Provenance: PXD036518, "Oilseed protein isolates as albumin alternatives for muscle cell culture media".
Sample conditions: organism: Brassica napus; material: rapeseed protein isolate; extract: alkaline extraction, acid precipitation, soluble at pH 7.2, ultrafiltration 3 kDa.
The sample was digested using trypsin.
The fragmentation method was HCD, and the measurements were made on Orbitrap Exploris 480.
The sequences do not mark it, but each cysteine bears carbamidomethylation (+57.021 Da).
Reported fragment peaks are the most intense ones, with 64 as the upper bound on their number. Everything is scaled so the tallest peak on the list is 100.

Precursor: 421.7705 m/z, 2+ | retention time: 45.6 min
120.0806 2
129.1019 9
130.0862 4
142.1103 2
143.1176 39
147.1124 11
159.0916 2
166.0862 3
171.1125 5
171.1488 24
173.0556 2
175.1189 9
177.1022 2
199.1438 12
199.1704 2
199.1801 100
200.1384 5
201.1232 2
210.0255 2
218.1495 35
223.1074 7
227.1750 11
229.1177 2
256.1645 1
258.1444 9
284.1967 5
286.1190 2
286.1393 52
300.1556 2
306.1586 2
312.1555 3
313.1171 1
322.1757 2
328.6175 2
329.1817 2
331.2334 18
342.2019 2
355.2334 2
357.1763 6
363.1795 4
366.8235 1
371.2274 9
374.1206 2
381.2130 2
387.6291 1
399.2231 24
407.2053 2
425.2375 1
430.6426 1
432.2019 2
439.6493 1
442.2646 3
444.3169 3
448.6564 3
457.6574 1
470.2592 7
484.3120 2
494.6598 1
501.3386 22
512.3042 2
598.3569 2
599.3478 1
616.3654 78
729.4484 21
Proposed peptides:
- LLDGLIAK, 50%
- LIDGLIAK, 50%
The sequence fits with Ile and with Leu.
Precursor neutral mass: 841.526 Da
Annotation under the best match: 129.1019 [y1-H2O], 130.0862 [y1-NH3], 143.1176 [internal GL-CO], 147.1124 [y1], 171.1125 [internal GL], 173.0556 [internal DG], 199.1801 [a2], 200.1384 [y2-H2O], 201.1232 [y2-NH3], 218.1495 [y2], 227.1750 [b2], 229.1177 [internal LD], 284.1967 [internal GLI], 286.1393 [internal LDG], 331.2334 [y3], 342.2019 [b3], 355.2334 [internal GLIA], 371.2274 [a4], 381.2130 [b4-H2O], 399.2231 [b4], 444.3169 [y4], 484.3120 [y5-NH3], 501.3386 [y5], 512.3042 [b5], 598.3569 [y6-H2O], 616.3654 [y6], 729.4484 [y7]